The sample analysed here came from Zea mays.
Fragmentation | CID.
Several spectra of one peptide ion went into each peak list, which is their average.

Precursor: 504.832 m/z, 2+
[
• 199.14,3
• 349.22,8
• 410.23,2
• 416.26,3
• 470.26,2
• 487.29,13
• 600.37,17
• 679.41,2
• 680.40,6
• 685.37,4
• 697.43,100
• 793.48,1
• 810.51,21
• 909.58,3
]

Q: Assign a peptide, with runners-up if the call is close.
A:
- VVIPLAQLR, very high, 99%

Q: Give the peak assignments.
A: 416.26 y3 | 487.29 y4 | 600.37 y5 | 697.43 y6 | 349.22 y6++ | 810.51 y7 | 909.58 y8 | 199.14 b2 | 470.26 y4-NH3 | 680.40 y6-NH3 | 793.48 y7-NH3 | 410.23 internal PLAQ

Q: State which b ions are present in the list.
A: b2.

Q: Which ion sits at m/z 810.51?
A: The ion observed at m/z 810.51 is y7. It represents the last 7 residues (IPLAQLR), charge 1+.

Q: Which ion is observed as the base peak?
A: The signal at m/z 697.43 corresponds to y6, namely the last 6 residues (PLAQLR), charge 1+.